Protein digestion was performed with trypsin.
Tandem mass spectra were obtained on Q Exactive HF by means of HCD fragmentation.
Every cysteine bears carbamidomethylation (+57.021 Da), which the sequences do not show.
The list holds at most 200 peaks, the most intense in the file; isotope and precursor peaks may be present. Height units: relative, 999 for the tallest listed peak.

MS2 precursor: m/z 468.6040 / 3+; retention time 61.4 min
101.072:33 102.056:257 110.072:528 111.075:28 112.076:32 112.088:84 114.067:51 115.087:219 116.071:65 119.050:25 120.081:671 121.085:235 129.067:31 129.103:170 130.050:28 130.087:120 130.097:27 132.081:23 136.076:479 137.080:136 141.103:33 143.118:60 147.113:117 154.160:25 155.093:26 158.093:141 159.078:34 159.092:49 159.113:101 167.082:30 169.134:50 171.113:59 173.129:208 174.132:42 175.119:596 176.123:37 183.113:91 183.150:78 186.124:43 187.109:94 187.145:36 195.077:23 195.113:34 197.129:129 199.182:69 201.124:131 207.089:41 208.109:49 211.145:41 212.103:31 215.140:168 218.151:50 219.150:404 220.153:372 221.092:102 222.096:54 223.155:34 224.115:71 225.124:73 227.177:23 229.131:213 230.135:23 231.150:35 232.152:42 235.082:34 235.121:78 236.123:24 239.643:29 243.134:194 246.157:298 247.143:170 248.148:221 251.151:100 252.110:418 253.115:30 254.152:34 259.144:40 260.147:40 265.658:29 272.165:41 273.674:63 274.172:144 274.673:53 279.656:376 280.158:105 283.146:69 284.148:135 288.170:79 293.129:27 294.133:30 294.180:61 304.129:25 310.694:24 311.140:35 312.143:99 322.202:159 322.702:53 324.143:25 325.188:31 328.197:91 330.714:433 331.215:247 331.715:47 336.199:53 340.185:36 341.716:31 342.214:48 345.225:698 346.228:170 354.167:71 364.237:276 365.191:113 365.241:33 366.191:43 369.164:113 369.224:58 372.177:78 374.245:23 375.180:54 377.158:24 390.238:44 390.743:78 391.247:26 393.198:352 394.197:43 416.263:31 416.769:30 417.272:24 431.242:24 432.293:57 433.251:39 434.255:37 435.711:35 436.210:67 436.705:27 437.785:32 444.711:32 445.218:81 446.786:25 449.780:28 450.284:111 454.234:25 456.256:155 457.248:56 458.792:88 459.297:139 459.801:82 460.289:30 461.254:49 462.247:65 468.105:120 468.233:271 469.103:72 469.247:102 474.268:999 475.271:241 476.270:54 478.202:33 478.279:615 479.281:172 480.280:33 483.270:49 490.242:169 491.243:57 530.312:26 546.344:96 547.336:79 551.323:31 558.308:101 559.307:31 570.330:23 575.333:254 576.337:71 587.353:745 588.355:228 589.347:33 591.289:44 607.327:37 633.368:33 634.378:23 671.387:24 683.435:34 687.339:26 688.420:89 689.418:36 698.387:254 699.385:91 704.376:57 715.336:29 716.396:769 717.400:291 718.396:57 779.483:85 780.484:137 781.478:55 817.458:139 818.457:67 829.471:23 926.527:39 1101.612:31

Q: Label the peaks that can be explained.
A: 102.056 imm(E), 110.072 imm(H), 111.075 imm(H) iso1, 112.088 imm(R-17), 143.118 int. VA-28, 158.093 y1-17, 171.113 int. VA, 175.119 y1, 176.123 y1 iso1, 183.150 int. PL-28, 199.182 a2, 211.145 int. PL, 212.103 int. NP, 215.140 int. LE-28, 223.155 int. LH-28, 224.115 int. HN-28, 225.124 int. LE-18, 227.177 b2, 229.131 y2-17, 230.135 y2-17 iso1, 239.643 b4^2, 243.134 int. LE, 246.157 y2, 251.151 int. LH, 252.110 int. HN, 253.115 int. HN iso1, 279.656 b5-17^2, 280.158 b5-17^2 iso1, 288.170 b5^2, 294.180 y5^2, 325.188 int. NPL, 328.197 y3-17, 336.199 b6-17^2, 340.185 int. PLE, 345.225 y3, 346.228 y3 iso1, 354.167 int. EIE-18, 364.237 b3, 365.241 b3 iso1, 372.177 int. EIE, 450.284 a4, 454.234 int. NPLE, 456.256 y4-18, 461.254 b4-17, 462.247 int. LHNP, 474.268 y4, 475.271 y4 iso1, 476.270 y4 iso2, 478.279 b4, 479.281 b4 iso1, 480.280 b4 iso2, 547.336 a5, 558.308 b5-17, 559.307 b5-17 iso1, 570.330 y5-17, 575.333 b5, 576.337 b5 iso1, 587.353 y5, 588.355 y5 iso1, 671.387 b6-17, 688.420 b6, 689.418 b6 iso1, 698.387 y6-18, 699.385 y6-18 iso1, 716.396 y6, 717.400 y6 iso1, 817.458 b7, 818.457 b7 iso1, 926.527 y8

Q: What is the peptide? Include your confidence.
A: LLHNPLEIEVAR (0.99)